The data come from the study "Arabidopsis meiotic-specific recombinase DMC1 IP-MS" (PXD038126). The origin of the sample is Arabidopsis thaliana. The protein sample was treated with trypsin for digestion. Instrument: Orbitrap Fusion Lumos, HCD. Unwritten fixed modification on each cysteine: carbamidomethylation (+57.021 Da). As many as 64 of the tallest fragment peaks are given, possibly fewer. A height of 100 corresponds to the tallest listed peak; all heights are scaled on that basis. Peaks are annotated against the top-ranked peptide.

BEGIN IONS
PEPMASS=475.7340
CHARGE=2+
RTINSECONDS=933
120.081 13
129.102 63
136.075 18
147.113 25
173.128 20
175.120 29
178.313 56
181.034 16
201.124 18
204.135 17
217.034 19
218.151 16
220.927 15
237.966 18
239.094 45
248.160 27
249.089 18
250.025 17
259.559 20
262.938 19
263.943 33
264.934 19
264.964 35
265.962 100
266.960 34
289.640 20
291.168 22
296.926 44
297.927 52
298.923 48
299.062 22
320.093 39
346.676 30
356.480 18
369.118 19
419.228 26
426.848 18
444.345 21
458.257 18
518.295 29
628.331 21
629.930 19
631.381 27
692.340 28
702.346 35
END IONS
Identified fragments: 129.102 is y1-H2O | 147.113 is y1 | 204.135 is y2 | 291.168 is y3 | 320.093 is b3 | 419.228 is y4 | 518.295 is y5 | 631.381 is y6
Potential peptides:
* DGM[Oxidation]IVQSGK, probable, 90%
Mods: oxidation on M3
Precursor mass error: -0.5 ppm
Share of listed intensity explained: 20%
Bonds covered: 6 of 8
Measured neutral mass: 949.453 Da
Residues whose order the peaks leave open: D1-M3